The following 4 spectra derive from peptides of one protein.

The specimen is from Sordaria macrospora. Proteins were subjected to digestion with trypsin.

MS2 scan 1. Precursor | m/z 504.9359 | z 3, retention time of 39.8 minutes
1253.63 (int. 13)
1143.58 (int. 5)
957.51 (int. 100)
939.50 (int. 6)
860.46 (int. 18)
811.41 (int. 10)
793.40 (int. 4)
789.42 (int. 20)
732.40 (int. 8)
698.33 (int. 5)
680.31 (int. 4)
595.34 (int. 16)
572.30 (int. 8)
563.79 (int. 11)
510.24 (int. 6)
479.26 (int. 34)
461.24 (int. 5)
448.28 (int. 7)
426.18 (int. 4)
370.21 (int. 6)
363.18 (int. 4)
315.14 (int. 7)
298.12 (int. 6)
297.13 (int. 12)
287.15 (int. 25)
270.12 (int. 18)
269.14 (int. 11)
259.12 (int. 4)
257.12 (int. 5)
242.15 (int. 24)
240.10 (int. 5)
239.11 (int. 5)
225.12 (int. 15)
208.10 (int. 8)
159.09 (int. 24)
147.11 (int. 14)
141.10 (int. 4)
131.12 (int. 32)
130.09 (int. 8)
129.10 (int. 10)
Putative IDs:
- LQQWPAGHFSTLK - 0.99
Ion assignments:
y1-H2O	129.10
y1-NH3	130.09
y1	147.11
W immonium	159.09
b2-NH3	225.12
b2	242.15
internal QQ	257.12
internal QW-CO	287.15
internal QW	315.14
internal PAGH	363.18
b3	370.21
y4	448.28
y9^2	479.26
internal PAGHF	510.24
y10-NH3^2	563.79
y10^2	572.30
y5	595.34
y6	732.40
y7	789.42
y8	860.46
y9-H2O	939.50
y9	957.51
y10	1143.58

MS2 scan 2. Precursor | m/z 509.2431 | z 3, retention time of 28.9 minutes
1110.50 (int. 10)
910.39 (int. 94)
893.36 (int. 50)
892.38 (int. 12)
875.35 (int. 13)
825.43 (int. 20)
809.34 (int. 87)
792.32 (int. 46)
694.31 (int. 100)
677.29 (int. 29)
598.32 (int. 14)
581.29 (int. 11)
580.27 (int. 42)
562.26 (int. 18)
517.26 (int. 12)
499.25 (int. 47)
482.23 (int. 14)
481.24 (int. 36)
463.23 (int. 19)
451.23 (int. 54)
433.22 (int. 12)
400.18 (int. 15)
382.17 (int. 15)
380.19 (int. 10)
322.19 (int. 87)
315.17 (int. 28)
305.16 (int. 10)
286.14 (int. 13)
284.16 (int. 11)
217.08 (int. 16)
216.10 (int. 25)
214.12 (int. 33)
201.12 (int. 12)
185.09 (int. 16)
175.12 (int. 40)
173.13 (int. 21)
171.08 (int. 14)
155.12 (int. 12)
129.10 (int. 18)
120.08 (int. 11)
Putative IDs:
- VNTTTVTDNEEFR - 0.99
Ion assignments:
F immonium	120.08
internal TV-CO	173.13
y1	175.12
internal TV	201.12
b2	214.12
internal NT	216.10
internal TD	217.08
y2-NH3	305.16
b3	315.17
y2	322.19
y3-H2O	433.22
y3	451.23
b5-H2O	499.25
b5	517.26
y4-H2O	562.26
y4	580.27
b6-H2O	598.32
y5-NH3	677.29
y5	694.31
y6-NH3	792.32
y6	809.34
y7-H2O	892.38
y7-NH3	893.36
y7	910.39
y9	1110.50

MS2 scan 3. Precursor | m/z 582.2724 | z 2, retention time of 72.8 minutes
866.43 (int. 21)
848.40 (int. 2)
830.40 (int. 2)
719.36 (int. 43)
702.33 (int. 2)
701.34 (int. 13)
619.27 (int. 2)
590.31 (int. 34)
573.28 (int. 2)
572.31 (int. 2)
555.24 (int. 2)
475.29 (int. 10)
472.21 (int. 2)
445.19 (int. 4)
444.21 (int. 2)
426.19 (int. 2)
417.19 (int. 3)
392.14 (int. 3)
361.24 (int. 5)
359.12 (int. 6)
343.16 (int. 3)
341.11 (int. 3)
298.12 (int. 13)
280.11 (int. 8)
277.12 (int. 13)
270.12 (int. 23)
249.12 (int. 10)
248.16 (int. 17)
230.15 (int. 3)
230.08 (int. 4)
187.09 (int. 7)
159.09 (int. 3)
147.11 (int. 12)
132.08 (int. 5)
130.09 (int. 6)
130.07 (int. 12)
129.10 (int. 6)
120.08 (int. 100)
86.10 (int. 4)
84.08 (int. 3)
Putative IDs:
- (pyro)-QWFEDNLTK - 0.99
Ion assignments:
K-NH3 immonium	84.08
L/I immonium	86.10
F immonium	120.08
y1-H2O	129.10
y1-NH3	130.09
y1	147.11
W immonium	159.09
internal DN	230.08
y2-H2O	230.15
y2	248.16
internal FE-CO	249.12
a2	270.12
internal FE	277.12
b2-H2O	280.11
b2	298.12
internal EDN-H2O	341.11
internal DNL	343.16
internal EDN	359.12
y3	361.24
internal FED	392.14
a3	417.19
internal DNLT	444.21
b3	445.19
y4	475.29
y5-H2O	572.31
y5-NH3	573.28
y5	590.31
y6-H2O	701.34
y6-NH3	702.33
y6	719.36
y7	866.43

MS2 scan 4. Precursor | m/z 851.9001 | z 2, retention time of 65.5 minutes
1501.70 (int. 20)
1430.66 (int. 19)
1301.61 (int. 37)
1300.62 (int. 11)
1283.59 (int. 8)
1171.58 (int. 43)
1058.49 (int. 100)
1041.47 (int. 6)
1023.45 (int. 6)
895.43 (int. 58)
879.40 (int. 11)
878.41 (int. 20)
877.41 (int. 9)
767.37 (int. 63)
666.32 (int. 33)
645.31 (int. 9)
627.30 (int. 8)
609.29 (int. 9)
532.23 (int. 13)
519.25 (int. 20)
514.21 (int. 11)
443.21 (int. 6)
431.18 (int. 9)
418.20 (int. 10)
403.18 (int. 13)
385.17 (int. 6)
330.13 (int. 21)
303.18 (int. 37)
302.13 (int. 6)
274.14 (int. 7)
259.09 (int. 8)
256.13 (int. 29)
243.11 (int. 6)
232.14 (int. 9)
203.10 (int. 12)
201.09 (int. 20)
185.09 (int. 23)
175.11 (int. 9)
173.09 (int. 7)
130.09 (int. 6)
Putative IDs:
- TTAEELYQTFTDAGR - 0.99
Ion assignments:
internal TA	173.09
a2	175.11
b2-H2O	185.09
internal AE	201.09
b2	203.10
y2	232.14
b3-H2O	256.13
internal EE	259.09
b3	274.14
internal TAE	302.13
y3	303.18
internal AEE	330.13
b4-H2O	385.17
b4	403.18
y4	418.20
internal TAEE	431.18
internal AEEL	443.21
b5-H2O	514.21
y5	519.25
b5	532.23
b6-H2O	627.30
b6	645.31
y6	666.32
y7	767.37
y8-H2O	877.41
y8	895.43
y9-NH3	1041.47
y9	1058.49
y10	1171.58
y11-NH3	1283.59
y11	1300.62

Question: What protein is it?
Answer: Activator of Hsp90 ATPase AHSA1-like N-terminal domain-containing protein (SMACR_00671, A0A8S8ZWQ8).

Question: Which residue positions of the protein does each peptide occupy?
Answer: QWFEDNLTK (22-30), VNTTTVTDNEEFR (190-202), TTAEELYQTFTDAGR (203-217), LQQWPAGHFSTLK (264-276).

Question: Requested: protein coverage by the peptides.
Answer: The sequence coverage is 50 of 327 residues, equal to 15%.